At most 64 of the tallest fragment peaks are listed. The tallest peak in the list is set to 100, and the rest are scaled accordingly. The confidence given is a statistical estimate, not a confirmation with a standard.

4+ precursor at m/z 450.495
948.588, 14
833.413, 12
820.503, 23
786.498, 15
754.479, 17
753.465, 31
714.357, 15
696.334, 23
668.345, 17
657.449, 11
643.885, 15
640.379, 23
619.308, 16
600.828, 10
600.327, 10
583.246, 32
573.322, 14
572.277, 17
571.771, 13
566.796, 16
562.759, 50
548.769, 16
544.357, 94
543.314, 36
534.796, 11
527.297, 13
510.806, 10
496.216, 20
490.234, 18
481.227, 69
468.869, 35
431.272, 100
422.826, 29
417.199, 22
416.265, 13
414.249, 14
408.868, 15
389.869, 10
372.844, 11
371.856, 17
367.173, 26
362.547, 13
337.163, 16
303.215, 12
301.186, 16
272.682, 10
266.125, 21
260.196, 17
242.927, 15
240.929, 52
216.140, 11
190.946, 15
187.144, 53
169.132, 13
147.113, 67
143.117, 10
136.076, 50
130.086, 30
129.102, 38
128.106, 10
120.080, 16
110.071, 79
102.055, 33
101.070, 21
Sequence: (+42.01)-RDAESIHQYLLQRK
Match probability: 0.99
Monoisotopic mass: 1797.9486 Da; Share of listed intensity explained: 62%; Stretches of unproven order: R1-I6, H7-Q8
Annotation: imm Q (101.070), imm E (102.055), imm H (110.071), y1-H2O (129.102), y1-NH3 (130.086), imm Y (136.076), y1 (147.113), y3²⁺ (216.140), int. HQ (266.125), y4²⁺ (272.682), y2 (303.215), y8³⁺ (362.547), b3-H2O (367.173), y3-NH3 (414.249), b7-H2O²⁺ (417.199), y3 (431.272), b8-H2O²⁺ (481.227), b8²⁺ (490.234), b4-H2O (496.216), y8-NH3²⁺ (534.796), y8²⁺ (543.314), y4 (544.357), b9-H2O²⁺ (562.759), b9²⁺ (571.771), b9²⁺ M+1 (572.277), b5-H2O (583.246), precursor³⁺ (600.327), b10-H2O²⁺ (619.308), y5 (657.449), b6-H2O (696.334), y6 (820.503)

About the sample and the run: Taxonomy: Homo sapiens. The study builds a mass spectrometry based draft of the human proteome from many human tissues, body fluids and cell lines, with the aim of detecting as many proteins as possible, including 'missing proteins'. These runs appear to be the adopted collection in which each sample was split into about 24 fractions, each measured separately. Protein digestion was performed with trypsin. Tandem mass spectra were obtained by HCD.